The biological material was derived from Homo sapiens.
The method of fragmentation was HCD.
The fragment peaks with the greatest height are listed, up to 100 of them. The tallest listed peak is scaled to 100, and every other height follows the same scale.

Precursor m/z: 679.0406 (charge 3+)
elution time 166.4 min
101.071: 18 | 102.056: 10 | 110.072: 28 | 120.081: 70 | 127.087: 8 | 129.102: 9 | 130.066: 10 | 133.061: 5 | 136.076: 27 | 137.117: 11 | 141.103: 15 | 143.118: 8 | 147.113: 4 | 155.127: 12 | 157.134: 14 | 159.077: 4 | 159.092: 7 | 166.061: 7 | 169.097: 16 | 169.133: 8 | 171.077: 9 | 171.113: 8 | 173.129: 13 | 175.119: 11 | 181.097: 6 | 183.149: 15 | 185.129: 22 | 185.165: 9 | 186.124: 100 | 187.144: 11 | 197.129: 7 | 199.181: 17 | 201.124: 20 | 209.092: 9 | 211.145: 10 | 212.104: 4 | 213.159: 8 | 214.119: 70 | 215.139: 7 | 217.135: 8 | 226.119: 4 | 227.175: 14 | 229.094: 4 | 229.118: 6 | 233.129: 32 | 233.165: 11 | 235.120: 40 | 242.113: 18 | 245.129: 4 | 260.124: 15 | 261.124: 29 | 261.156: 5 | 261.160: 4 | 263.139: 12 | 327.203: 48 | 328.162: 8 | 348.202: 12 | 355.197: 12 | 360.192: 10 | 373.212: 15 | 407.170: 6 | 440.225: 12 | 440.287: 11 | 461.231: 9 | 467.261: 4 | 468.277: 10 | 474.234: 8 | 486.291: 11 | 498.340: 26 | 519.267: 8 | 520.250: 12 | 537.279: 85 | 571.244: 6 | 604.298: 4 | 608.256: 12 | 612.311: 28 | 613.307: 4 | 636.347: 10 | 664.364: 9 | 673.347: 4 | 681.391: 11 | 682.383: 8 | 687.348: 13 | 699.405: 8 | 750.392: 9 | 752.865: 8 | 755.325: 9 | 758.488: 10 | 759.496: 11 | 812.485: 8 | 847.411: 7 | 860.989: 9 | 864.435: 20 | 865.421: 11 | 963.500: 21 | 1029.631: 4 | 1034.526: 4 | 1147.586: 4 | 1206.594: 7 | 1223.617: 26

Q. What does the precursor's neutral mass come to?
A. Taking the proton mass 1.00728 off the m/z and then multiplying by 3 gives 2034.100 Da.

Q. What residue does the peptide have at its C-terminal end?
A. Residue: asparagine (N).

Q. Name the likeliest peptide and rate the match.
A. NVLITSALPYVNNVPHLGN
Estimated probability: 99%

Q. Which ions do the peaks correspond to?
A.
186.12,a2
537.28,y5
214.12,b2
327.20,b3
110.07,imm. H
612.31,y11 2+
136.08,imm. Y
1223.62,y11
963.50,y9
864.44,y8
242.11,int. TSA-H2O
260.12,int. TSA
687.35,int. PYVNNV
440.23,y4
348.20,int. PHL
520.25,y5-NH3
440.29,b4
681.39,b7-H2O
636.35,y6
360.19,int. PYV
750.39,y7
682.38,b7-NH3
812.49,b8
328.16,int. VNN
474.23,int. PYVN
699.41,b7
1206.59,y11-NH3
847.41,y8-NH3
133.06,y1
212.10,y4-NH3 2+

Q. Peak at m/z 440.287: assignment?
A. The signal at m/z 440.287 corresponds to b4, namely the first 4 residues (NVLI), charge 1+.

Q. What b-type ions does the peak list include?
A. b2, b3, b4, b7 and b8.